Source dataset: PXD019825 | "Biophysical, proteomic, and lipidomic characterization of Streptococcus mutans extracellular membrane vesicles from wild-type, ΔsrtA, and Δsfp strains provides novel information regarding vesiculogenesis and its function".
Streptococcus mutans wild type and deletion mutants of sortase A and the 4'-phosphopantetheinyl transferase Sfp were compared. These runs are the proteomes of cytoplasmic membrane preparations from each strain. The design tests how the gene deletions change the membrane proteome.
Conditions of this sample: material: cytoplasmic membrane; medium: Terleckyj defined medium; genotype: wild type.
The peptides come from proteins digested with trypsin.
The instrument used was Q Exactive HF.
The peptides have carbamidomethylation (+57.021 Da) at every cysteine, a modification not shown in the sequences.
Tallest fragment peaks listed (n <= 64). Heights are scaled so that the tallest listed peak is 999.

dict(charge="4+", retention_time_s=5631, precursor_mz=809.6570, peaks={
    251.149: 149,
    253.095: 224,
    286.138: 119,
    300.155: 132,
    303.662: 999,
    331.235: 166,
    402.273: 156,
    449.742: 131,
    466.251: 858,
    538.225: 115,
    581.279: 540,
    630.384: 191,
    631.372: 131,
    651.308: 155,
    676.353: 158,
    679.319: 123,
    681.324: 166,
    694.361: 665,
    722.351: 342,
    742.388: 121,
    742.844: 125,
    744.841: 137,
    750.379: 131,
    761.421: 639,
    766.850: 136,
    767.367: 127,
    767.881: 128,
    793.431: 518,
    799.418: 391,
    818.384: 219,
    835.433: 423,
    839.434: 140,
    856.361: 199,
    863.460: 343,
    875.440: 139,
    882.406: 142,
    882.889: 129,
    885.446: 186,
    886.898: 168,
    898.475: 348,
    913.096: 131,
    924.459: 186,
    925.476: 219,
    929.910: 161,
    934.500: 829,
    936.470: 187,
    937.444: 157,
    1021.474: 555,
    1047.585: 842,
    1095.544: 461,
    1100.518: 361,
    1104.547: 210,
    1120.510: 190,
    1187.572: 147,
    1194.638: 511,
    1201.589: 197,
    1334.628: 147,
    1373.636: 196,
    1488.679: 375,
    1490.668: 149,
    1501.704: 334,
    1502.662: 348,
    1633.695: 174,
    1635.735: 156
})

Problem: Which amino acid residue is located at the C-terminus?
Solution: K (lysine).

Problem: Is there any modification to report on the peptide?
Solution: Nope.

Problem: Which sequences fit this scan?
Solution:
#1 VLGEVDHLAIFPATHFMTNDEHMEVAIAK (almost certain)

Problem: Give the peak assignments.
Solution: int GEV = 286.14, int LGE = 300.16, y3 = 331.24, y4 = 402.27, y8++ = 449.74, y6 = 630.38, y12++ = 679.32, y18+++ = 681.32, y13++ = 744.84, b7 = 750.38, y7 = 761.42, y14++ = 818.38, b8 = 863.46, y15++ = 886.90, y8 = 898.48, b9 = 934.50, y16++ = 937.44, y18++ = 1021.47, b10 = 1047.59, b11 = 1194.64, y13 = 1488.68, y14 = 1635.74

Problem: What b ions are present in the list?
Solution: b7, b8, b9, b10 and b11.

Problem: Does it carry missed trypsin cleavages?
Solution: None present.

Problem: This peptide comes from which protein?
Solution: UvrABC system protein B (uvrB, Q8CWX7), residues 239 to 267.